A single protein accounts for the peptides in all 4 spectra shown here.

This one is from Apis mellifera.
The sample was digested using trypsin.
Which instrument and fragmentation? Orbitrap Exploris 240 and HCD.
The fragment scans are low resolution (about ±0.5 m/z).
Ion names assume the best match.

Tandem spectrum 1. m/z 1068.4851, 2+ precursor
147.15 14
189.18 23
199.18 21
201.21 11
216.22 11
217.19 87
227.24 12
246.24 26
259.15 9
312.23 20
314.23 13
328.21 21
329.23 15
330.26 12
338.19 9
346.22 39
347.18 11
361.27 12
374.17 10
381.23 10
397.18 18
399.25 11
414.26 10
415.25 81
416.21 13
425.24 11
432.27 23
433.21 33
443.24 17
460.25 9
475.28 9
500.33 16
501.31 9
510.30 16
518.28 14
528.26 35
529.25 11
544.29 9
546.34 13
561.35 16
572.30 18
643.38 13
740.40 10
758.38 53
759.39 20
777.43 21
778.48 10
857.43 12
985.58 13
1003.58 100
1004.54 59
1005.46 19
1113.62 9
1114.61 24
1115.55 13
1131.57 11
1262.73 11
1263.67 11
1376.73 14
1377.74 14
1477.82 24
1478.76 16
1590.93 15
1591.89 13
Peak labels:
- 147.15: y1+ +K
- 246.24: y2+ +V
- 361.27: y3+ +D
- 432.27: y4+ +A
- 561.35: y5+ +E
- 777.43: y7+ +SE
- 1003.58: y9+ +PE
- 1131.57: y10+ +Q
- 1262.73: y11+ +M
- 1376.73: y12+ +N
- 1477.82: y13+ +T
- 1590.93: y14+ +L
- 217.19: b2+ +SE
- 346.22: b3+ +E
- 433.21: b4+ +S
- 546.34: b5+ +I
- 414.26: y4-H2O+
- 544.29: y5-NH3+
- 199.18: b2-H2O+
- 328.21: b3-H2O+
- 415.25: b4-H2O+
- 528.26: b5-H2O+
- 857.43: b8-NH3+
- 189.18: a2+
- 518.28: a5+
- 416.21: b4-H2O+ iso1
- 529.25: b5-H2O+ iso1
- 778.48: y7+ iso1
- 1004.54: y9+ iso1
- 1263.67: y11+ iso1
- 1377.74: y12+ iso1
- 1478.76: y13+ iso1
- 1591.89: y14+ iso1
Peptide: SEESILTNMQPESEEADVK [near certain]

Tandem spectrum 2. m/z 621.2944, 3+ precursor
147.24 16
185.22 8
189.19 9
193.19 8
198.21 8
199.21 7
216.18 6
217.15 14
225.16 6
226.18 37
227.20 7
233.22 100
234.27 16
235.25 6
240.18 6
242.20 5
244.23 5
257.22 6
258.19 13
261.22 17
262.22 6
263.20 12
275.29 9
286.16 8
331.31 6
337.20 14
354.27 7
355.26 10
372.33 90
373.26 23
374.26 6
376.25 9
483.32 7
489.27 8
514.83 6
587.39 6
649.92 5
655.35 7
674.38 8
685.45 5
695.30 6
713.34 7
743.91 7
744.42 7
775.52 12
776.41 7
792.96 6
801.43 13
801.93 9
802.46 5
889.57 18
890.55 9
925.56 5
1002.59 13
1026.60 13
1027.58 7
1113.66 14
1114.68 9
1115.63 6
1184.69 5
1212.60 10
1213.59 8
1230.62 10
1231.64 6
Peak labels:
- 147.24: y1+ +K
- 275.29: y2+ +Q
- 372.33: y3+ +P
- 587.39: y5+ +SQ
- 674.38: y6+ +S
- 775.52: y7+ +T
- 889.57: y8+ +N
- 1026.60: y9+ +H
- 1113.66: y10+ +S
- 1184.69: y11+ +A
- 649.92: y12++ +N
- 743.91: y14++ +TS
- 801.43: y15++ +D
- 261.22: b2+ +LF
- 376.25: b3+ +D
- 257.22: y2-H2O+
- 258.19: y2-NH3+
- 354.27: y3-H2O+
- 355.26: y3-NH3+
- 483.32: y4-NH3+
- 233.22: a2+
- 373.26: y3+ iso1
- 776.41: y7+ iso1
- 890.55: y8+ iso1
- 1027.58: y9+ iso1
- 1114.68: y10+ iso1
Peptide: LFDTSNASHNTSSQPQK [near certain]

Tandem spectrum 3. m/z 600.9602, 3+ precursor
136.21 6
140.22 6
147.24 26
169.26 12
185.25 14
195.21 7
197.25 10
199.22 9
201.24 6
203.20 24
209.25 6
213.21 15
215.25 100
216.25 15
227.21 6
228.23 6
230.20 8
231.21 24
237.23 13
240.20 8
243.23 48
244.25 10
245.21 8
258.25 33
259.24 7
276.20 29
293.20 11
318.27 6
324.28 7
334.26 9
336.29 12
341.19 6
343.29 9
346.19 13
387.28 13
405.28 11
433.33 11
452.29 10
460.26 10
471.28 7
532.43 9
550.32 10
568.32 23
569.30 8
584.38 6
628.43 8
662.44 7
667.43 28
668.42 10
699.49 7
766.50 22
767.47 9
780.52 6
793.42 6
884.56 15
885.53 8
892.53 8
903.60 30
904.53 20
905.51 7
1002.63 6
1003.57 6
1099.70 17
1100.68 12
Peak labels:
- 147.24: y1+ +K
- 276.20: y2+ +E
- 405.28: y3+ +E
- 203.20: y3++
- 568.32: y4+ +Y
- 667.43: y5+ +V
- 334.26: y5++
- 766.50: y6+ +V
- 903.60: y7+ +H
- 452.29: y7++
- 1002.63: y8+ +V
- 1099.70: y9+ +P
- 243.23: b2+ +LE
- 237.23: b4++ +TE
- 258.25: y2-H2O+
- 387.28: y3-H2O+
- 215.25: a2+
- 550.32: y4-H2O+ or y9++
- 136.21: Imm-Y
- 569.30: y4+ iso1
- 668.42: y5+ iso1
- 767.47: y6+ iso1
- 904.53: y7+ iso1
- 1100.68: y9+ iso1
Peptide: LETEDNPVHVVYEEK [near certain]

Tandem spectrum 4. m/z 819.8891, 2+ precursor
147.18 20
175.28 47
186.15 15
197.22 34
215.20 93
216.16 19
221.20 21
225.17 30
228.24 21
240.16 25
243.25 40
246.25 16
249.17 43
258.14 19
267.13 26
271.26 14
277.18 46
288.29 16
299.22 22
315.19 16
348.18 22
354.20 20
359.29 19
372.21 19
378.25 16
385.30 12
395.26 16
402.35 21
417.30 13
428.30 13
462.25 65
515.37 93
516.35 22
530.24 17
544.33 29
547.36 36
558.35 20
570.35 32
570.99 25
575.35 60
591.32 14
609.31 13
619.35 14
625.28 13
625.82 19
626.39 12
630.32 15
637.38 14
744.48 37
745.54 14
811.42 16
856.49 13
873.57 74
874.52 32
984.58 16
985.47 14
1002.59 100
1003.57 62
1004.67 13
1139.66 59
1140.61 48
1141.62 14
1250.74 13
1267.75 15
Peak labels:
- 175.28: y1+ +R
- 288.29: y2+ +L
- 402.35: y3+ +N
- 515.37: y4+ +L
- 630.32: y5+ +D
- 744.48: y6+ +N
- 873.57: y7+ +E
- 1002.59: y8+ +E
- 1139.66: y9+ +H
- 570.35: y9++
- 1267.75: y10+ +Q
- 243.25: b2+ +EI
- 372.21: b3+ +E
- 637.38: b5+ +QH
- 271.26: y2-NH3+
- 385.30: y3-NH3+
- 856.49: y7-NH3+
- 984.58: y8-H2O+
- 225.17: b2-H2O+
- 354.20: b3-H2O+
- 619.35: b5-H2O+
- 215.20: a2+
- 609.31: a5+
- 516.35: y4+ iso1
- 745.54: y6+ iso1
- 874.52: y7+ iso1
- 1003.57: y8+ iso1
- 1140.61: y9+ iso1
Peptide: EIEQHEENDLNLR [near certain]

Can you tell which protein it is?
Uncharacterized protein LOC724160 isoform X1 (724160, A0A7M7FXS7).

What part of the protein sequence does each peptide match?
SEESILTNMQPESEEADVK (105-123), EIEQHEENDLNLR (192-204), LETEDNPVHVVYEEK (205-219), LFDTSNASHNTSSQPQK (332-348).

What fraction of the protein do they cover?
64 of its 498 residues (13%).